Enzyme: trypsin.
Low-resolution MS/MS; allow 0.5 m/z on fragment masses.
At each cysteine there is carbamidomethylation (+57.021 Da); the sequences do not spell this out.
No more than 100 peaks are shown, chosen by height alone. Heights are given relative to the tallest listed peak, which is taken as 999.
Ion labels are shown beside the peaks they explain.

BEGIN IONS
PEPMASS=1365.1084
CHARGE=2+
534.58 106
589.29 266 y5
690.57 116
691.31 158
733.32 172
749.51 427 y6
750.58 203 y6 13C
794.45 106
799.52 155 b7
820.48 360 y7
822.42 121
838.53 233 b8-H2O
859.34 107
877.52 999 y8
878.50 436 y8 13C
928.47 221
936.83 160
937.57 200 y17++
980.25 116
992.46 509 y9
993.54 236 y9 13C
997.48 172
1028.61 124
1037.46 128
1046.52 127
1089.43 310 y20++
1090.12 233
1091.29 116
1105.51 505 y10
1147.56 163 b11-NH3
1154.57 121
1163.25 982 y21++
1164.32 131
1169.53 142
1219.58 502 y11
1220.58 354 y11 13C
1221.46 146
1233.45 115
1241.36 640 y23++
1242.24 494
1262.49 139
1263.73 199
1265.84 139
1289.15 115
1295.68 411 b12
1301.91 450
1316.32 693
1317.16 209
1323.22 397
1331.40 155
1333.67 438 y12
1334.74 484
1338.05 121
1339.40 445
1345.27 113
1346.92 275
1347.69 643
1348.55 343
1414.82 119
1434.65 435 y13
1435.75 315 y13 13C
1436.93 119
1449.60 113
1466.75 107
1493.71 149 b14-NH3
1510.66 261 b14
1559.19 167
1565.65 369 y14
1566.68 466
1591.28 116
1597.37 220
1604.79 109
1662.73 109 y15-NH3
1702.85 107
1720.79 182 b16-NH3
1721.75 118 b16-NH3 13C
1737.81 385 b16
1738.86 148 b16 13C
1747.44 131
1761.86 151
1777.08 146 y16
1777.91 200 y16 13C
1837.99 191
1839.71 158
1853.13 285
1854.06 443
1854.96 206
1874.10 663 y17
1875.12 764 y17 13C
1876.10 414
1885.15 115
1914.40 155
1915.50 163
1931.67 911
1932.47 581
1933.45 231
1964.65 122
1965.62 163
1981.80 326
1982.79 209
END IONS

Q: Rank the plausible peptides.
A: TFGVFSCGPPNMTNNLDGACTNLNK
ID confidence: 99%

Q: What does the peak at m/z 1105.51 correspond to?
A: The ion y10 accounts for m/z 1105.51: the last 10 residues (LDGACTNLNK), charge 1+.

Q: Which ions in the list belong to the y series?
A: y5, y6, y7, y8, y9, y10, y11, y12, y13, y14, y16, y17, y20, y21 and y23.